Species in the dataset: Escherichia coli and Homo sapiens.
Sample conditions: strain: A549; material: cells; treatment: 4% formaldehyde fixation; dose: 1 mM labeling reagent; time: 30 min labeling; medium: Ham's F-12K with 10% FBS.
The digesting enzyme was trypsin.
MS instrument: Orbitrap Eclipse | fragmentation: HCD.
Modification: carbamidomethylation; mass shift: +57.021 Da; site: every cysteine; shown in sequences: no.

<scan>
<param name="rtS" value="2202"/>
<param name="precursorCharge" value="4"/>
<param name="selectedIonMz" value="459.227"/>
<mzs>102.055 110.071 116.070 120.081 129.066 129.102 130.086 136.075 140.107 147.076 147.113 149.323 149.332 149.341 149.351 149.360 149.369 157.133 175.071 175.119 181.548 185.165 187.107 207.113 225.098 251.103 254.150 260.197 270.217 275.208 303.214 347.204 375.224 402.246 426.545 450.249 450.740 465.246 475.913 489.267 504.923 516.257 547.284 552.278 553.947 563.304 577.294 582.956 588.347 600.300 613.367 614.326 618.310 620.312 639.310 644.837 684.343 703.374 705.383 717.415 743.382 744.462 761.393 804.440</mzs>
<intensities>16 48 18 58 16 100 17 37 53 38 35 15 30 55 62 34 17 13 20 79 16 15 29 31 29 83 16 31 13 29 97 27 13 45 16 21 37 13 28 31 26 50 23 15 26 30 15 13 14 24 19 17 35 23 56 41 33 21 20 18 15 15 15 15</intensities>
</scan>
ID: SSFSHYSGLK[Propionyl]HEDKR
Probability: 80%
Close rivals: none close
Marked peaks: 102.055 E immonium, 110.071 H immonium, 120.081 F immonium, 136.075 Y immonium, 147.076 a2, 175.071 b2, 175.119 y1, 303.214 y2, 475.913 y11^3, 504.923 y12^3, 547.284 y4, 553.947 y13^3, 563.304 y9^2, 582.956 y14^3, 644.837 y10^2, 684.343 y5